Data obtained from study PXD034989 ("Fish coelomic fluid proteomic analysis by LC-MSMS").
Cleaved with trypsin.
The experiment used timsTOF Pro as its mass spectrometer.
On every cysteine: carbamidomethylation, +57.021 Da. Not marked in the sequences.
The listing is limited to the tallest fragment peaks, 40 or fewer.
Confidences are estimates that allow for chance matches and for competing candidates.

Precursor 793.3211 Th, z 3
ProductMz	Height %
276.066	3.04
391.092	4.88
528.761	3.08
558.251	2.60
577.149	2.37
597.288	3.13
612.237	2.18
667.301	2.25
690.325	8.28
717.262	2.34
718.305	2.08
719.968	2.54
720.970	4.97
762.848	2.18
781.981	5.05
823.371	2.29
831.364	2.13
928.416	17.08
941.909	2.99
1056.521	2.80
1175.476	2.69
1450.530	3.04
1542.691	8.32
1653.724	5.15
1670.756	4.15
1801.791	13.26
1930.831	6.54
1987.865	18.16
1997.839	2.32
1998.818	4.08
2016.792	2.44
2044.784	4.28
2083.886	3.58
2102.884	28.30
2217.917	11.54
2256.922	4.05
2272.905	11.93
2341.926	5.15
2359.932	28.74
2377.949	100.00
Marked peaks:
m/z 558.251: y5
m/z 831.364: y7 +IC
m/z 928.416: y8 +P
m/z 1056.521: y9 +K
m/z 528.761: y9(2+)
m/z 597.288: y10(2+) +H
m/z 690.325: y12(2+) +GE
m/z 1542.691: y13 +Y
m/z 1670.756: y14 +Q
m/z 1801.791: y15 +M
m/z 1930.831: y16 +E
m/z 1987.865: y17 +G
m/z 2102.884: y18 +D
m/z 2217.917: y19 +D
m/z 276.066: b2 +CD
m/z 391.092: b3 +D
m/z 577.149: b5 +GE
m/z 1450.530: b12
m/z 2044.784: b17
m/z 2272.905: b19 +LD
m/z 762.848: y13-H2O(2+)
m/z 1653.724: y14-NH3
m/z 717.262: b12-NH3(2+)
m/z 2016.792: a17
m/z 2377.949: prec
Proposed sequence: CDDGEMQYGEHKPICSHLDS (0.99)
Modifications: only the fixed ones; Molecular formula: C96H144N28O37S3; Mass error: +0.2 ppm; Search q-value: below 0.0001; Neutral mass: 2376.941 Da; Order taken from the database: G9-E10, I14-C15, S16-H17, L18-D19